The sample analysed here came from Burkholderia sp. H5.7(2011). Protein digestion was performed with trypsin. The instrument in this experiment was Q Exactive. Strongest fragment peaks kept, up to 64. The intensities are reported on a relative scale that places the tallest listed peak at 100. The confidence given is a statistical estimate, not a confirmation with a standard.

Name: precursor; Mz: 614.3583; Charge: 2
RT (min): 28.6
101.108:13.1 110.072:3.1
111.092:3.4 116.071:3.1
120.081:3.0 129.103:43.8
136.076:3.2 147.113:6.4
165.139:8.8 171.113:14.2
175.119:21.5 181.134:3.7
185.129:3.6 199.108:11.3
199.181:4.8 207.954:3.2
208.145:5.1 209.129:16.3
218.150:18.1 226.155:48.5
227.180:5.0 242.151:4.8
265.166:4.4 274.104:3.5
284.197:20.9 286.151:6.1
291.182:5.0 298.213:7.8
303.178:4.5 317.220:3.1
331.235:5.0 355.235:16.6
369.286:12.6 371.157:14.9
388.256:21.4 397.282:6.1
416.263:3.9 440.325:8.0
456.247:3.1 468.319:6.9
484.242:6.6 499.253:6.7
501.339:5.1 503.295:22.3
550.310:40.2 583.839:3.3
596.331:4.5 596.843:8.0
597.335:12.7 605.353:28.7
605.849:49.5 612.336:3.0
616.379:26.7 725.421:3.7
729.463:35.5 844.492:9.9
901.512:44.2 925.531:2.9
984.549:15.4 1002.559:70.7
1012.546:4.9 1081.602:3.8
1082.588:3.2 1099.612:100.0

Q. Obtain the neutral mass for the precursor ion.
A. M = (m/z − 1.00728) × 2 = 1226.702 Da.

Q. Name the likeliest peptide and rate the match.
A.
1. KPTGDILSIQR (confidence 99%)

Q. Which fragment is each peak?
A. 101.11 -> a_1 | 171.11 -> int(PT-CO) | 175.12 -> y_1 | 199.11 -> int(PT) | 208.15 -> b_2-H2O | 209.13 -> b_2-NH3 | 226.16 -> b_2 | 242.15 -> int(IQ) | 274.10 -> int(TGD) | 286.15 -> y_2-NH3 | 303.18 -> y_2 | 371.16 -> int(PTGD) | 416.26 -> y_3 | 484.24 -> int(PTGDI) | 499.25 -> b_5 | 503.30 -> y_4 | 550.31 -> y_10(2+) | 605.35 -> parent-H2O(2+) | 605.85 -> parent-NH3(2+) | 612.34 -> b_6 | 616.38 -> y_5 | 725.42 -> b_7 | 729.46 -> y_6 | 844.49 -> y_7 | 901.51 -> y_8 | 925.53 -> b_9 | 984.55 -> y_9-H2O | 1002.56 -> y_9 | 1081.60 -> y_10-H2O | 1082.59 -> y_10-NH3 | 1099.61 -> y_10